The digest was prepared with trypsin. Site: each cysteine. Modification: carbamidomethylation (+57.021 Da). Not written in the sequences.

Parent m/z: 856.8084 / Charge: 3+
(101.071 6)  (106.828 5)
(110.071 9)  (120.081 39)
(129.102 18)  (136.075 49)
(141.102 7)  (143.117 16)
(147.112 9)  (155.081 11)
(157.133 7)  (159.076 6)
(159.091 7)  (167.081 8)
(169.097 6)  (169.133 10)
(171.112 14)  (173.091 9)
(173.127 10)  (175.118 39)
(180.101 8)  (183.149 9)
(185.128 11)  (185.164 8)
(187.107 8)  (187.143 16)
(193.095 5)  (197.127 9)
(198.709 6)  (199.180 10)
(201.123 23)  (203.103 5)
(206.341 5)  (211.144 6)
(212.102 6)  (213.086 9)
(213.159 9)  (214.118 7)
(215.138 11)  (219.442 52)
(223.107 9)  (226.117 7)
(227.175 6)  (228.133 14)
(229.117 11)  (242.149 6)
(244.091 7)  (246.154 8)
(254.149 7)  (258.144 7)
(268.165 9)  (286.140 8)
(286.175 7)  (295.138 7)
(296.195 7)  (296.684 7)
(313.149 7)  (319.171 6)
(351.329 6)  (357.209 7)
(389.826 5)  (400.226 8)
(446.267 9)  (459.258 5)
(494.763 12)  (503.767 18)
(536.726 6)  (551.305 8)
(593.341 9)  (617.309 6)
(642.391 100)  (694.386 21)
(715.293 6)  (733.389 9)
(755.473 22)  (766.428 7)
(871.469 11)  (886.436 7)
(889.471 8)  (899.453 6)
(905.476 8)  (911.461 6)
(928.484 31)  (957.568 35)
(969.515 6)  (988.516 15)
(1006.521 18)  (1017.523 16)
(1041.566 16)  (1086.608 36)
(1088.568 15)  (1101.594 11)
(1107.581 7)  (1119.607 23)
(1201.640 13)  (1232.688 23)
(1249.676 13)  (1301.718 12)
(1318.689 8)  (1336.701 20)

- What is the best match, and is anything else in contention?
  1. SLAAHLTPNTLISYETTLPVGTLR (99%)

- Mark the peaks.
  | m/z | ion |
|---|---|
| 175.118 | y1 |
| 446.267 | y4 |
| 642.391 | y6 |
| 755.473 | y7 |
| 957.568 | y9 |
| 1086.608 | y10 |
| 1249.676 | y11 |
| 1336.701 | y12 |
| 889.471 | y16 2+ |
| 201.123 | b2 |
| 593.341 | b6 |
| 694.386 | b7 |
| 905.476 | b9 |
| 1006.521 | b10 |
| 503.767 | b10 2+ |
| 1119.607 | b11 |
| 1232.688 | b12 |
| 1318.689 | y12-H2O |
| 254.149 | b3-H2O |
| 988.516 | b10-H2O |
| 494.763 | b10-H2O 2+ |
| 1101.594 | b11-H2O |
| 551.305 | b11-H2O 2+ |
| 1301.718 | b13-H2O |
| 733.389 | b14-NH3 2+ |
| 173.127 | a2 |
| 157.133 | int. LA-CO |
| 159.076 | int. GT |
| 169.133 | int. PV-CO |
| 183.149 | int. LP-CO |
| 185.128 | int. LA |
| 187.143 | int. LT-CO |
| 197.127 | int. PV |
| 199.180 | int. LI-CO |
| 203.103 | int. TT |
| 211.144 | int. LP |
| 212.102 | int. PN |
| 215.138 | int. LT |
| 227.175 | int. LI |
| 258.144 | int. VGT |
| 295.138 | int. TPN-H2O |
| 313.149 | int. TPN |
| 110.071 | immonium H |
| 136.075 | immonium Y |

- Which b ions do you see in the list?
  b2, b6, b7, b9, b10, b11 and b12.

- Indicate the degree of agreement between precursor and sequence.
  Computed m/z 856.8059, giving +2.9 ppm error.